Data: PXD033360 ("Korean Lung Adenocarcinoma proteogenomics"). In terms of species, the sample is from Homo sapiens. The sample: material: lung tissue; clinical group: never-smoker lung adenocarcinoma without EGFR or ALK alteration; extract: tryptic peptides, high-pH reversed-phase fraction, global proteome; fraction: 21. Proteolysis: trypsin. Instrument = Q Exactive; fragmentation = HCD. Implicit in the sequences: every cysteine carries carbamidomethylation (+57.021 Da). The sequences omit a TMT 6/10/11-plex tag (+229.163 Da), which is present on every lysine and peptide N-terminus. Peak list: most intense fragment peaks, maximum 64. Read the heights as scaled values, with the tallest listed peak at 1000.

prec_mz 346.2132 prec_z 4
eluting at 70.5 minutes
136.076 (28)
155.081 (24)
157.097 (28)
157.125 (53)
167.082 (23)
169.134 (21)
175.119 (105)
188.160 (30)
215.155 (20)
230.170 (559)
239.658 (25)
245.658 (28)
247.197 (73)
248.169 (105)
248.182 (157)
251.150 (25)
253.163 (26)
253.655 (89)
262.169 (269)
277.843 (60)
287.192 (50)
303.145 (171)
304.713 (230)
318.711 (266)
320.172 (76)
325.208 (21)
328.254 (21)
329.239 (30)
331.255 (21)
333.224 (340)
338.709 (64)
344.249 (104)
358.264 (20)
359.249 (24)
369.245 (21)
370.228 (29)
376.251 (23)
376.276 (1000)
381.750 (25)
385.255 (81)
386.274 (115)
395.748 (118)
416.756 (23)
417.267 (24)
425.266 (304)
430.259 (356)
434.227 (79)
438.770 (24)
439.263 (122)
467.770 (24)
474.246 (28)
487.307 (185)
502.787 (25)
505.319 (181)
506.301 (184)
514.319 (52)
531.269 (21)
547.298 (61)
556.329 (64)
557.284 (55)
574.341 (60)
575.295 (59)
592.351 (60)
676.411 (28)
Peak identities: {"376.276": "y1 +K", "505.319": "y2 +E", "253.163": "y2²⁺", "592.351": "y3 +S", "430.259": "y6²⁺ +LGP", "386.274": "b1 +R", "262.169": "b2²⁺ +H", "318.711": "b3²⁺ +L", "395.748": "b5²⁺ +GP", "439.263": "b6²⁺ +S", "358.264": "y1-H2O", "359.249": "y1-NH3", "487.307": "y2-H2O", "574.341": "y3-H2O", "506.301": "b2-NH3", "253.655": "b2-NH3²⁺", "676.411": "b4-NH3", "338.709": "b4-NH3²⁺", "155.081": "internal-GP", "251.150": "internal-HL", "230.170": "intact tag"}
Leading candidate: RHLGPSEK
Conf.: high, 99%
Elemental formula: C55[13C]8H106N16[15N]2O16
Calculated mass: 1380.8243 Da
Explained intensity: 57%
Bonds covered: 6 of 7
Order not fixed by the main ion series: G4-P5